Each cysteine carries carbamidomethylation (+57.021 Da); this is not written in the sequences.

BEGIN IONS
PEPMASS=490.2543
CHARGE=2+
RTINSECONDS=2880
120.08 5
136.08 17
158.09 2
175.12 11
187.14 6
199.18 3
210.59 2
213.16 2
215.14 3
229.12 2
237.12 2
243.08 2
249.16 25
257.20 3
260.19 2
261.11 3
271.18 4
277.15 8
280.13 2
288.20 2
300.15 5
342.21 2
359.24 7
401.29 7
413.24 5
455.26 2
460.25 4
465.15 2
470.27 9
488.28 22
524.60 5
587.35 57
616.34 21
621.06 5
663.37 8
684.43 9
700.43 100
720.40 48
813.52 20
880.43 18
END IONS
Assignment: VCGFDLLR
Match confidence: 99%
Chemical formula: C43H70N12O12S
Error: -1.7 ppm
Intensity explained: 23%
Bond coverage: 6 of 7
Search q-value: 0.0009
From protein: Inositol hexakisphosphate and diphosphoinositol-pentakisphosphate kinase (CHLRE_03g185500v5, A0A2K3DY21)
Precursor neutral mass: 978.494 Da
Ions assigned:
- y1 +R, 175.12
- y2 +L, 288.20
- y3 +L, 401.29
- y5 +FD, 663.37
- y6 +G, 720.40
- y7 +C, 880.43
- y1-NH3, 158.09
- y2-NH3, 271.18
- immonium F, 120.08
Another precursor seems to contribute: YLIVEALR (2+), giving b2 277.15, y3 359.24, y4 488.28, y5 587.35, y6 700.43, y7 813.52

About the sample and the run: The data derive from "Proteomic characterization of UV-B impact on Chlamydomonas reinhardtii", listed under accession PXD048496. organism=Chlamydomonas reinhardtii. Experimental condition: material: cells, membrane-enriched pellet; treatment: UV-B; time: 16 h; medium: High Salt Medium. Proteolysis was carried out with trypsin. The instrument was Q Exactive HF.